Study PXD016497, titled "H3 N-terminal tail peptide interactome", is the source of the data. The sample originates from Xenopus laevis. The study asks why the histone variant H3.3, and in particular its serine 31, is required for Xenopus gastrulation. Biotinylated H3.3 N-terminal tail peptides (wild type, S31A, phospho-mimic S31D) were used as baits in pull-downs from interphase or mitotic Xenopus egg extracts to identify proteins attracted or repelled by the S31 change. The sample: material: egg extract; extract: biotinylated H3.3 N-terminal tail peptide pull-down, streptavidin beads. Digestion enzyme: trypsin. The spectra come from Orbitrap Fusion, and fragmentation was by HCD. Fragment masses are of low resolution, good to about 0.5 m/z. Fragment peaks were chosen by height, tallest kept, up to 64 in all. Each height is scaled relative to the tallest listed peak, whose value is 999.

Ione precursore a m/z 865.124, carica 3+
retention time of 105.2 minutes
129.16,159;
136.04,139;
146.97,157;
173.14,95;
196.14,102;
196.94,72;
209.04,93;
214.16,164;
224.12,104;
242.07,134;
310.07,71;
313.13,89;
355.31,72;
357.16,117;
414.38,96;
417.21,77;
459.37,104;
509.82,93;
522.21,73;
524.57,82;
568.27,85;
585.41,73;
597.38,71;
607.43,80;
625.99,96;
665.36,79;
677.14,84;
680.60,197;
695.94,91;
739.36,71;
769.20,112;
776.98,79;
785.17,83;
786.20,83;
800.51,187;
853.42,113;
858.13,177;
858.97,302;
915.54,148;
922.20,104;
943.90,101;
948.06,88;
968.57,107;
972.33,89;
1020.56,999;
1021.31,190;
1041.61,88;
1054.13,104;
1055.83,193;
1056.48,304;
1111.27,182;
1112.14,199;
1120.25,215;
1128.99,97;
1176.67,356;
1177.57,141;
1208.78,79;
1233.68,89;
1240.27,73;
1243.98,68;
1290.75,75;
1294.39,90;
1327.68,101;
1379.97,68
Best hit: QLLQAPLDDAQEILQNRFPMPR [fairly confident]
Modifications: none | Chemical formula: C114H185N33O34S | Intensity explained: 42% | Cleavages seen: 10 of 21 | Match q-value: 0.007 | Observed mass: 2592.350 Da
What each peak is: 459.37 is y7^2, 800.51 is y13^2, 858.13 is y14^2, 915.54 is y15^2, 972.33 is y16^2, 1020.56 is y17^2, 1056.48 is y18^2, 1120.25 is y19^2, 1176.67 is y20^2, 242.07 is b2, 355.31 is b3, 597.38 is b11^2, 1111.27 is y19-18^2, 224.12 is b2-18, 214.16 is a2, 858.97 is prec-18^3